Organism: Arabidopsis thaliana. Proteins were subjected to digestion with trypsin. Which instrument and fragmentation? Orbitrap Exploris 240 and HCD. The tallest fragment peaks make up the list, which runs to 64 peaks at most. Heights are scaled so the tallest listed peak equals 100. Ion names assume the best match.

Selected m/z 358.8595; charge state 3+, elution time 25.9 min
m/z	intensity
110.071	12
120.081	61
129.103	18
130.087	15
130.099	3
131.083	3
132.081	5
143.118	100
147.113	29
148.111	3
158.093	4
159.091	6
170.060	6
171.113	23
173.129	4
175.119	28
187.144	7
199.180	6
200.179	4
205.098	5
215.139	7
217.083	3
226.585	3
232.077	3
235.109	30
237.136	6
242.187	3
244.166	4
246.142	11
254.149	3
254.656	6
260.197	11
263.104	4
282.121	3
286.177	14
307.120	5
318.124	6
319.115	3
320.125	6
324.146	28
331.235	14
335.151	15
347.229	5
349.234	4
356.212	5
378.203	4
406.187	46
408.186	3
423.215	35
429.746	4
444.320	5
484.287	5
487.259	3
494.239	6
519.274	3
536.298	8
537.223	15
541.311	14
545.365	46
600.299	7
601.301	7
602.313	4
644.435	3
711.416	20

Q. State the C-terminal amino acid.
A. Lysine, written K.

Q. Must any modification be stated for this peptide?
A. Yes, the following: deamidation on N2.

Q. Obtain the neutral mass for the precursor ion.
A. With 1.00728 as the proton mass, (m/z − 1.00728) × 3 = 1073.557 Da.

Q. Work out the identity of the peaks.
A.
y1 +K 147.113
y2 +I 260.197
y3 +S 347.229
y4 +H 484.287
y5 +G 541.311
y7 +GI 711.416
y7²⁺ 356.212
y8²⁺ +F 429.746
y9²⁺ +N(deam) 487.259
b2 +TN(deam) 217.083
b8²⁺ 408.186
y1-H2O 129.103
y1-NH3 130.087
y2-H2O 242.187
int(GHS) 282.121
int(N(deam)FG) 320.125
immonium H 110.071
immonium F 120.081

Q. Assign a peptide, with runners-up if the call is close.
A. TN(deam)FGIGHSIK
Confidence in the match: secure

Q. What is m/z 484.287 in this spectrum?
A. m/z 484.287 is y4: the last 4 residues (HSIK), charge 1+.

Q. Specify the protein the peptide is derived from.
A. Photosystem I P700 chlorophyll a apoprotein A2 (psaB, P56767), residues 293 to 302; it is shared, with other genes numbering 1.